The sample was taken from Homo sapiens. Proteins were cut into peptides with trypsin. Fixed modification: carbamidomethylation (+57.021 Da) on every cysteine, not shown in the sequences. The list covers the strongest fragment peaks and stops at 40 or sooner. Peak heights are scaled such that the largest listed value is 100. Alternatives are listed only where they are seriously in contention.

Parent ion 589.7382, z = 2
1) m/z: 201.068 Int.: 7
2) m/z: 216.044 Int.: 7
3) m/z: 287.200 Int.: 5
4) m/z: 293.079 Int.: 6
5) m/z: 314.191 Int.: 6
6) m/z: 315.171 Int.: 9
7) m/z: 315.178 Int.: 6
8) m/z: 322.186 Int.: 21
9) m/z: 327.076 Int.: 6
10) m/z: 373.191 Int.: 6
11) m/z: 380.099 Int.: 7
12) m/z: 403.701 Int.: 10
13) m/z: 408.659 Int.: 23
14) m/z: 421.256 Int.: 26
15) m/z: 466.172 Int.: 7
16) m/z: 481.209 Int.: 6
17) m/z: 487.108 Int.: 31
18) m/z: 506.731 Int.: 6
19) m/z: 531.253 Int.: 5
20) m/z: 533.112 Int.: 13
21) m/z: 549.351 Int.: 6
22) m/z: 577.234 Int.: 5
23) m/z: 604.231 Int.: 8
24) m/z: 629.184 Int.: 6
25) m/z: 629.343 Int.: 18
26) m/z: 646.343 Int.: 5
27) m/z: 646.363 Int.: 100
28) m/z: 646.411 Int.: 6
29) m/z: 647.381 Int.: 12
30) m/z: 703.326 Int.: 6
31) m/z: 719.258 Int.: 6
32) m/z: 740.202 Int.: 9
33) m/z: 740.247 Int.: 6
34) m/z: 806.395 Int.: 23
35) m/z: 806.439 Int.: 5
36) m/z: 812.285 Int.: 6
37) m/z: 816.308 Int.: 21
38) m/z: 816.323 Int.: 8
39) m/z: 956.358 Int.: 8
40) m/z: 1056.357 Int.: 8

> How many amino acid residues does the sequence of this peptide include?
Peptide length = 8 residues.

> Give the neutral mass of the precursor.
It comes to 1177.462 Da, via (m/z − 1.00728) × 2.

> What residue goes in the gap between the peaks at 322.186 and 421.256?
The gap amounts to 99.070; the matching residue is valine (V) at residue mass 99.068.

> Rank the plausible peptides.
EY[+79.9663]CPQVFR (confident, 99%)

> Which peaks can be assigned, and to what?
mz,ion
315.171,y5-NH3++
322.186,y2
403.701,y6++
421.256,y3
533.112,b3
629.343,y5-NH3
646.363,y5
740.202,b5-H2O
806.395,y6

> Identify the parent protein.
Phosphatidylinositol 5-phosphate 4-kinase type-2 gamma (PIP4K2C, Q8TBX8), residues 102 to 109.

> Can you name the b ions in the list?
b3.

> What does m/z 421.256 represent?
m/z 421.256 is labelled y3, which refers to the last 3 residues (VFR), charge 1+.

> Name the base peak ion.
m/z 646.363 corresponds to y5, i.e. the last 5 residues (PQVFR), charge 1+.